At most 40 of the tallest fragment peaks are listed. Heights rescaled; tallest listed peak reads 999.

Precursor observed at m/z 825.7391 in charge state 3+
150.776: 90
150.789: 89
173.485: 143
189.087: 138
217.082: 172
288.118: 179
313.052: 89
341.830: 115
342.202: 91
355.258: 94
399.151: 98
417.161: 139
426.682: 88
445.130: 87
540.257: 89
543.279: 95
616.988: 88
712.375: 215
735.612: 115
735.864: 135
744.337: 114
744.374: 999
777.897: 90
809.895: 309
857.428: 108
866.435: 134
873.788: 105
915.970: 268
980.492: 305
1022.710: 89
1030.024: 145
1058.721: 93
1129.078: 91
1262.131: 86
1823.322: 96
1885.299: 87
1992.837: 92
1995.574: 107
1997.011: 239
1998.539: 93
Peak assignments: 543.279: y9++, 744.374: y13++, 809.895: y14++, 866.435: y15++, 915.970: y16++, 980.492: y17++, 1030.024: y18++, 217.082: b2, 288.118: b3, 417.161: b4, 744.337: b7, 857.428: b8, 712.375: y13-CH4SO++, 735.864: y13-NH3++, 777.897: y14-CH4SO++, 399.151: b4-H2O, 189.087: a2, 342.202: internal EVL, 540.257: internal PGFTH
Possible sequences:
- SEAEVEVLMPGFTHLQNAM[Oxidation]TVR: 0.90
Elemental formula: C106H171N29O35S2
Theoretical neutral mass: 2474.1934 Da
Precursor mass error: +0.8 ppm
Share of listed intensity explained: 64%
Precursor neutral mass: 2474.195 Da
Order taken from the database: S1-E2, P10-T13, H14-R22

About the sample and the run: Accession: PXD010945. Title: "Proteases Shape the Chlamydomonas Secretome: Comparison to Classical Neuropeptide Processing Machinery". The sample was obtained from Chlamydomonas reinhardtii. Experimental condition: material: soluble secretome of mating gametes; extract: SDS-PAGE gel slice, tryptic digest. Digest: trypsin. Spectra from Orbitrap Fusion.